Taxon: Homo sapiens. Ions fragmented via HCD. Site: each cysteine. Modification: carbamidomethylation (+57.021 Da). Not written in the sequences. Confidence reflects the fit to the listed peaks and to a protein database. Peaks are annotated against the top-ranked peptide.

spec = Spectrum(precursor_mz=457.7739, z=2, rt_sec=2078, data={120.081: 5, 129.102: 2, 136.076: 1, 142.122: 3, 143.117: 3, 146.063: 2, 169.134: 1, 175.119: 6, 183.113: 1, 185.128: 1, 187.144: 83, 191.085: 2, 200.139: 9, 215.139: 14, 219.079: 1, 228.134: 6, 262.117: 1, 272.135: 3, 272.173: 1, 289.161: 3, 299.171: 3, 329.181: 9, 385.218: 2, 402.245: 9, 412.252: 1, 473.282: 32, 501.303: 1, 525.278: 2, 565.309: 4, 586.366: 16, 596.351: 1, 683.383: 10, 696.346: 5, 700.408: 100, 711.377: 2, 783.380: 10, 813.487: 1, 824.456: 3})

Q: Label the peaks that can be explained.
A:
y(1): 175.119
y(2): 289.161
y(3): 402.245
y(4): 473.282
y(5): 586.366
y(6): 700.408
y(7): 813.487
b(2): 215.139
b(3): 329.181
y(2)-NH3: 272.135
y(3)-NH3: 385.218
y(6)-NH3: 683.383
a(2): 187.144
int(IA): 185.128
int(IN-CO): 200.139
int(IN): 228.134
int(NIA): 299.171
int(INIA): 412.252

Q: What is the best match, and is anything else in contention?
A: TINIALNR
P(correct): 99%

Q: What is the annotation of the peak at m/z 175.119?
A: Identity of m/z 175.119: y(1) - the last residue (R), charge 1+.